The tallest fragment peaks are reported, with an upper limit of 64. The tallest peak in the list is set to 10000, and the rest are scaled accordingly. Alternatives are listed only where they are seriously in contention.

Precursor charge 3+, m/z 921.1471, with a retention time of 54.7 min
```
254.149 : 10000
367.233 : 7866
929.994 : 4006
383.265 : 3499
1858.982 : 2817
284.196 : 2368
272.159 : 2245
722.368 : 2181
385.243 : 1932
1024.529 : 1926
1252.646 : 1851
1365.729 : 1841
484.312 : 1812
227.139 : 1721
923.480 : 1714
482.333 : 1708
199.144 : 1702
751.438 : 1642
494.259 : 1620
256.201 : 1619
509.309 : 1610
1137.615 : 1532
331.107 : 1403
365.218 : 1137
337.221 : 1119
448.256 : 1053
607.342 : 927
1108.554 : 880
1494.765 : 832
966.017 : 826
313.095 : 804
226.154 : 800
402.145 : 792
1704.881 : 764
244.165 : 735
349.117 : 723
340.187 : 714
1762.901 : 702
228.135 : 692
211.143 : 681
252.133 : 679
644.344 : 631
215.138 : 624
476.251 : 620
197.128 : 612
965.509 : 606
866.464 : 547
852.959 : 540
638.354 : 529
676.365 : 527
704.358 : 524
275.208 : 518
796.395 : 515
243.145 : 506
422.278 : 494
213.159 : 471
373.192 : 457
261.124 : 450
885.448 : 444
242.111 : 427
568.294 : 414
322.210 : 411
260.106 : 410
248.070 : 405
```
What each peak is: 275.208 = y2, 422.278 = y3, 509.309 = y4, 638.354 = y5, 751.438 = y6, 866.464 = y7, 923.480 = y8, 1024.529 = y9, 1137.615 = y10, 1252.646 = y11, 1365.729 = y12, 1494.765 = y13, 1704.881 = y15, 852.959 = y15^2, 1858.982 = y17, 929.994 = y17^2, 965.509 = y18^2, 272.159 = b2, 385.243 = b3, 484.312 = b4, 644.344 = b5, 254.149 = b2-H2O, 367.233 = b3-H2O, 885.448 = b8-H2O, 244.165 = a2, 197.128 = internal TL-H2O, 211.143 = internal PL, 213.159 = internal LV, 215.138 = internal TL, 248.070 = internal C(cam)S, 252.133 = internal PGP, 260.106 = internal VC(cam), 331.107 = internal C(cam)ST-H2O, 340.187 = internal PLE, 349.117 = internal C(cam)ST, 365.218 = internal PGPL, 373.192 = internal LVC(cam), 494.259 = internal PGPLE, 568.294 = internal PLELD, 607.342 = internal PGPLEL, 966.017 = y18^2+i
Best match: (cam)-LTLVC(cam)STAPGPLELDLTGDLESFKK
Estimated confidence: moderate, 75%
Runners-up: something else - very low, 25%
Observed mass: 2760.419 Da

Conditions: Cleaved with trypsin. The experiment used HCD for fragmentation.